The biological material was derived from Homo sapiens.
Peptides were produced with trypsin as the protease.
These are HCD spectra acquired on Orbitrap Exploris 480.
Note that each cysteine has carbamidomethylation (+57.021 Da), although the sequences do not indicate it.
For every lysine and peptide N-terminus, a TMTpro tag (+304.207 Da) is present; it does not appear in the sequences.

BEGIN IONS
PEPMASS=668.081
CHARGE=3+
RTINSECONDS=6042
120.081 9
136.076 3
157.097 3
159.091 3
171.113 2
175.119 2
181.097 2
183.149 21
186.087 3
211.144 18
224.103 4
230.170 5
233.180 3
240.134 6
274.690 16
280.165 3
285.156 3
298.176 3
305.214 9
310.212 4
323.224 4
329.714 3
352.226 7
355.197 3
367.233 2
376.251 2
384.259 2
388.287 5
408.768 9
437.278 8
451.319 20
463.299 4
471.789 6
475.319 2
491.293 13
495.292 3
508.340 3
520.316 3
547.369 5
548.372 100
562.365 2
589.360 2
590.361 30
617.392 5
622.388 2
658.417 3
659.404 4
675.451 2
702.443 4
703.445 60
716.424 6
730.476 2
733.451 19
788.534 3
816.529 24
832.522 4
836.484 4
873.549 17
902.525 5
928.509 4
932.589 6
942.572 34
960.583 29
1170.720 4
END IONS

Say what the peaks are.
int. VG (157.097), immonium W (159.091), int. IG (171.113), int. PL-CO (183.149), int. GQ (186.087), int. PL (211.144), y2(2+) (274.690), int. SPL-H2O (280.165), int. VGQ (285.156), int. SPL (298.176), tag ion (305.214), int. PLV (310.212), int. IGSP (355.197), y4(2+) (367.233), y1 (451.319), a1 (463.299), b1 (491.293), int. PLVGQ (495.292), y2 (548.372), a2 (562.365), b2 (590.361), y3-H2O (658.417), y3-NH3 (659.404), a3 (675.451), b3 (703.445), y4-NH3 (716.424), y4 (733.451), a4 (788.534), b4 (816.529), y5 (832.522), b5 (873.549), a6 (932.589), b6-H2O (942.572), b6 (960.583), b8 (1170.720)

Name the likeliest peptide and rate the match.
WVLIGSPLVGQPK
Match probability: 99%
Close rivals: none in contention

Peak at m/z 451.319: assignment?
The peak at m/z 451.319 is y1: the last residue (K), charge 1+.

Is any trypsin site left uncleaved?
None present.

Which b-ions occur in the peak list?
b1, b2, b3, b4, b5, b6 and b8.